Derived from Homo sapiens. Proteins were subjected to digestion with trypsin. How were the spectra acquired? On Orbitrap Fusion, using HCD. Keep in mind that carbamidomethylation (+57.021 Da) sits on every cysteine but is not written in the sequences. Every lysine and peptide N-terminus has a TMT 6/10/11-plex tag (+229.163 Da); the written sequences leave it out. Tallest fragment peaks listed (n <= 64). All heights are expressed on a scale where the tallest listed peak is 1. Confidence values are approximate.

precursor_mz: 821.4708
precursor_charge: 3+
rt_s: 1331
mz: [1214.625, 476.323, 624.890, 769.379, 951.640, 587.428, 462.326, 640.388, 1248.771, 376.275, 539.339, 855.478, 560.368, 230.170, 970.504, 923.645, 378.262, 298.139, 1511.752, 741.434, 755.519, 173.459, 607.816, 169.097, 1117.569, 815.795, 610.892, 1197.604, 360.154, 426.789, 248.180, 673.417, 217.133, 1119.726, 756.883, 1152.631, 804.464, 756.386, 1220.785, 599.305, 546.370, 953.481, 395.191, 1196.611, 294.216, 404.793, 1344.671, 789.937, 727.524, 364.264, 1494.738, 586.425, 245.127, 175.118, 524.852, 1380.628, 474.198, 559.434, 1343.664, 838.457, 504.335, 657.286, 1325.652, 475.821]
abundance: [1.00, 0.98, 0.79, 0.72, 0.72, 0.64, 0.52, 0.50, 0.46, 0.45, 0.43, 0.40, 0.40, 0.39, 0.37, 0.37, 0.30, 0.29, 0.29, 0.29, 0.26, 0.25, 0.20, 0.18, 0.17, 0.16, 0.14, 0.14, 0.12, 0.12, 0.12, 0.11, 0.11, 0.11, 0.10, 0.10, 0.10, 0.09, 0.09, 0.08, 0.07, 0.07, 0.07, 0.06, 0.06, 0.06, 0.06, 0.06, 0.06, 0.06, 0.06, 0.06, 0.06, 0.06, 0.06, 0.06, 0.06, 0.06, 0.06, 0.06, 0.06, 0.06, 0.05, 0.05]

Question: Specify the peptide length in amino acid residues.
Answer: 16 residues long.

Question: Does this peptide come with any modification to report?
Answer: Modifications to report: none.

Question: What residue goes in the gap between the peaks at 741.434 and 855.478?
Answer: Gap 114.044: asparagine (N), residue mass 114.043.

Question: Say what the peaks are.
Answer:
internal PA: 169.097
internal PF-CO: 217.133
cleaved tag: 230.170
internal PF: 245.127
b1++: 294.216
internal PAE: 298.139
internal PFD: 360.154
y1: 376.275
b3++: 378.262
internal PAEP: 395.191
b4++: 426.789
internal PFDN: 474.198
b5++: 476.323
b6++: 524.852
y2: 539.339
a1: 559.434
b7++: 560.368
b1: 587.428
y8-NH3++: 599.305
y8++: 607.816
b8++: 624.890
y3: 640.388
internal PAEPFD: 657.286
b9++: 673.417
a3: 727.524
y4: 741.434
b3: 755.519
y11++: 756.386
y11++ isotope: 756.883
b11++: 804.464
p-NH3+++: 815.795
y5-NH3: 838.457
y5: 855.478
a5: 923.645
b5: 951.640
y6-NH3: 953.481
y6: 970.504
y7: 1117.569
b7: 1119.726
y8-H2O: 1196.611
y8-NH3: 1197.604
y8: 1214.625
a8: 1220.785
b8: 1248.771
y9-H2O: 1325.652
y9: 1343.664
y9 isotope: 1344.671
y11-NH3: 1494.738
y11: 1511.752

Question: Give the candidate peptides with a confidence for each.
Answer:
1. KPAPVPAEPFDNTTYK | almost certain